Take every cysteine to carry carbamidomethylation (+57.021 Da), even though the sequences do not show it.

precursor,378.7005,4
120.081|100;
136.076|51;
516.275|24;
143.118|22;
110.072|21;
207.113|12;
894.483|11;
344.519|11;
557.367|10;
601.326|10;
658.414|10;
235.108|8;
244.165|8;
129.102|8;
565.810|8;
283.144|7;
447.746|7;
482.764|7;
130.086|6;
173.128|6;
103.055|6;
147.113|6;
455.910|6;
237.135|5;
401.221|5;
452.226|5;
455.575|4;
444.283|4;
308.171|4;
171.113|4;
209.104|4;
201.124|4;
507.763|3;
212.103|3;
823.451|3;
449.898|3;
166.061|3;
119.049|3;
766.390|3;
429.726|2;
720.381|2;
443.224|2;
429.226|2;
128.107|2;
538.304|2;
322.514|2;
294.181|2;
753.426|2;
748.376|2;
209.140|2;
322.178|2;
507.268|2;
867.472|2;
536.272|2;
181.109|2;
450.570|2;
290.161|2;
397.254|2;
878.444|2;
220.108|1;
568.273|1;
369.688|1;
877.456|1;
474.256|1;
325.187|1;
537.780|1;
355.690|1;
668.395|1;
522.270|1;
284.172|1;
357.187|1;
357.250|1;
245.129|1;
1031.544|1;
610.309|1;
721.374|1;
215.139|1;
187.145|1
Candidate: FYAVHAERPFFK (prob. 99%)
Theoretical neutral mass: 1510.7721 Da
Error: +0.5 ppm
Backbone bonds with an ion: 10 of 11
Source protein: Nucleoside diphosphate kinase (ndk, Q2SWE7)
Taxon: Burkholderia thailandensis
Observed mass: 1510.773 Da
Matched peaks:
- immonium F, 120.081
- immonium Y, 136.076
- y8++, 516.275
- internal AV-CO, 143.118
- immonium H, 110.072
- internal YA-CO, 207.113
- y7+, 894.483
- y8+++, 344.519
- y10++, 601.326
- internal YA, 235.108
- y1-H2O+, 129.102
- y9++, 565.810
- a2+, 283.144
- y7++, 447.746
- y1-NH3+, 130.086
- y1+, 147.113
- y11+++ isotope, 455.910
- internal VH, 237.135
- y10+++, 401.221
- y11+++, 455.575
- internal AVH, 308.171
- internal AV, 171.113
- internal HA, 209.104
- y8-NH3++, 507.763
- y6+, 823.451
- y4+, 538.304
- y2+, 294.181
- internal VH-CO, 209.140
- y8-H2O++, 507.268
- b9++, 536.272
- internal HA-CO, 181.109
- y7-NH3+, 877.456
- internal AER, 357.187
- internal PF, 245.129
- y8+, 1031.544

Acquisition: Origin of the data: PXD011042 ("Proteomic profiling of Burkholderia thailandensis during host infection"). Species listed for the study: Homo sapiens and Burkholderia thailandensis. The sample: extract: total lysate (input); fraction: gel band 9. Digestion enzyme: trypsin. Mass spectrometer used: Q Exactive.